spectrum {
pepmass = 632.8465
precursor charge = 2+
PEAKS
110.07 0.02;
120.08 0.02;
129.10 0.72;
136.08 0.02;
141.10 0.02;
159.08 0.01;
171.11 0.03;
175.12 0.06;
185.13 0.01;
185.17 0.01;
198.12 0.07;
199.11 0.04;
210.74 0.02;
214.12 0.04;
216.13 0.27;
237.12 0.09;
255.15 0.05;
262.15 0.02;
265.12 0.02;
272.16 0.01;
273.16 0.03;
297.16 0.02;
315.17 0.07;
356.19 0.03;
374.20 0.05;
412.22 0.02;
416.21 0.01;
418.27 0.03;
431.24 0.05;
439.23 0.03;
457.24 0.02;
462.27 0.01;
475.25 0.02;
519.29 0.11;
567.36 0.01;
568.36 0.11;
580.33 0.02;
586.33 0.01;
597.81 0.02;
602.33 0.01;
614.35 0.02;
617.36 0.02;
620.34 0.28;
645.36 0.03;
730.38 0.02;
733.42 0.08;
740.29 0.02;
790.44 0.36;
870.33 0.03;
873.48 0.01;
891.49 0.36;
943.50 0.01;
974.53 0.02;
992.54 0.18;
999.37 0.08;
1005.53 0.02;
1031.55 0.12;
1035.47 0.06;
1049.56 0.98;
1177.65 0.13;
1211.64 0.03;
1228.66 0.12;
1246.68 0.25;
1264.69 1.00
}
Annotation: 159.08: internal GT, 171.11: internal GI, 175.12: y1, 198.12: b2-18, 199.11: b2-17, 216.13: b2, 255.15: b3-18, 262.15: y2, 272.16: internal TGI, 273.16: b3, 356.19: b4-18, 374.20: b4, 457.24: b5-18, 462.27: y4, 475.25: b5, 519.29: y5, 580.33: y12-18^2, 602.33: y6-18, 617.36: a7, 620.34: y6, 645.36: b7, 733.42: y7, 790.44: y8, 873.48: y9-18, 891.49: y9, 974.53: y10-18, 992.54: y10, 1031.55: y11-18, 1049.56: y11, 1177.65: y12, 1264.69: p
Peptide candidates:
* SKGTTGITGSLSR (prob. 0.99)
Modified residues: none; Elemental formula: C51H93N17O20; Theoretical neutral mass: 1263.6783 Da; Explained intensity: 69%; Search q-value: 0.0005; Protein's organism: Candidatus Nitrosocaldus; Stretches of unproven order: S10-L11

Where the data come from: Sampled organism(s): Candidatus Nitrosocaldus cavascurensis. Experimental condition: material: cell membrane fraction; medium: freshwater medium with 1 mM ammonium chloride and 1 mM pyruvate; setting: bioreactor batch culture at 68 °C, pH 7.0; extract: n-dodecyl-beta-D-maltoside solubilized membrane proteins, blue-native PAGE gel bands. Digestion: trypsin. For these measurements the instrument was Q Exactive HF. These are deconvoluted peaks, so an ion of higher charge, the precursor included, can appear at its 1+ m/z.